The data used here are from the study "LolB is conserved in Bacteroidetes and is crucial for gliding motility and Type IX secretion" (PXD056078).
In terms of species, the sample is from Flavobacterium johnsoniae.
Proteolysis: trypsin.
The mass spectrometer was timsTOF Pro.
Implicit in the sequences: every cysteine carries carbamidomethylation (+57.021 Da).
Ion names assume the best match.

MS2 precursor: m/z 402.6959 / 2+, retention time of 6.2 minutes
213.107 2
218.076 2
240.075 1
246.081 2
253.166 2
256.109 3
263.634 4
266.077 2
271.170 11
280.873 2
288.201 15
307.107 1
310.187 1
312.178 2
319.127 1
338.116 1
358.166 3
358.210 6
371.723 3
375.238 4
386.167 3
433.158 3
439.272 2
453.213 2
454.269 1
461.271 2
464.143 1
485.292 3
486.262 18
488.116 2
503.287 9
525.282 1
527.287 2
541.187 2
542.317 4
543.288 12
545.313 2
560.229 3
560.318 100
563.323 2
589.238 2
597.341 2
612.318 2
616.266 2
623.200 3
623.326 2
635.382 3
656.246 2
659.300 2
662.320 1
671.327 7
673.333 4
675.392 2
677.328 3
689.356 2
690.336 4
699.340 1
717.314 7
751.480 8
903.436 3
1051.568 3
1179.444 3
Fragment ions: 288.201 -> y2 +IR | 375.238 -> y3 +S | 503.287 -> y4 +Q | 560.318 -> y5 +G | 689.356 -> y6 +E | 358.210 -> y3-NH3 | 485.292 -> y4-H2O | 486.262 -> y4-NH3 | 543.288 -> y5-NH3
Call: DEGQSIR - 0.99
PTMs: none | Formula: C31H53N11O14 | Calculated monoisotopic mass: 803.3773 Da | Precursor error: -0.1 ppm | Matched intensity: 54% | Bond coverage: 5 of 6 | Source protein: Do/DeqQ family serine protease (SAMN05444388_102658, A0A1M5JSQ4) | Taxon: Flavobacterium johnsoniae